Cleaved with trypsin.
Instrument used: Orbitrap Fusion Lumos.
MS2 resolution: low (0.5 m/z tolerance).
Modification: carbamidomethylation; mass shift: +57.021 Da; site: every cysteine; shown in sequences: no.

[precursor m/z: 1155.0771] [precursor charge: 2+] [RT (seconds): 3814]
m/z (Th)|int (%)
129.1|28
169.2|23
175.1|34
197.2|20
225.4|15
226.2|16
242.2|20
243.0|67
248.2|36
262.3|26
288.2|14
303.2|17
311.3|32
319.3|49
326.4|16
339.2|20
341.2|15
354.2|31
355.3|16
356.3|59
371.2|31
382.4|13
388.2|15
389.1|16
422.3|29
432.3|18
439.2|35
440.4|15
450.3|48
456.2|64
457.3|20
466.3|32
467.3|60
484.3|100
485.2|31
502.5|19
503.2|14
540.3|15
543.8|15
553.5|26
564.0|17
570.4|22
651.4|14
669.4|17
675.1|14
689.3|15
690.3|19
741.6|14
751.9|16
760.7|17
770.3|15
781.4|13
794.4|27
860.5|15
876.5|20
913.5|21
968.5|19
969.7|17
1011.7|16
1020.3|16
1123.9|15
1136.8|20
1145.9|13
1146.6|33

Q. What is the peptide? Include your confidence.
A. KNQIPCLNSTNYSVEEIATK, 0.99

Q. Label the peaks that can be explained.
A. y1-H2O+ (129.1), b2-NH3+ (226.2), b2+ (243.0), y2+ (248.2), y3+ (319.3), b3-NH3+ (354.2), b3+ (371.2), y4+ (432.3), a4+ (456.2), b4-H2O+ (466.3), b4-NH3+ (467.3), b4+ (484.3), b4+ isotope (485.2), y6+ (690.3), b6+ (741.6), y8+ (876.5), y16++ (913.5), b8+ (968.5), parent-H2O++ (1145.9)

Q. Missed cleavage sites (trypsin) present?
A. 1, namely after K1.

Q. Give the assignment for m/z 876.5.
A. The peak at m/z 876.5 is y8+: the last 8 residues (SVEEIATK), charge 1+.

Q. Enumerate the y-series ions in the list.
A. y2, y3, y4, y6, y8 and y16.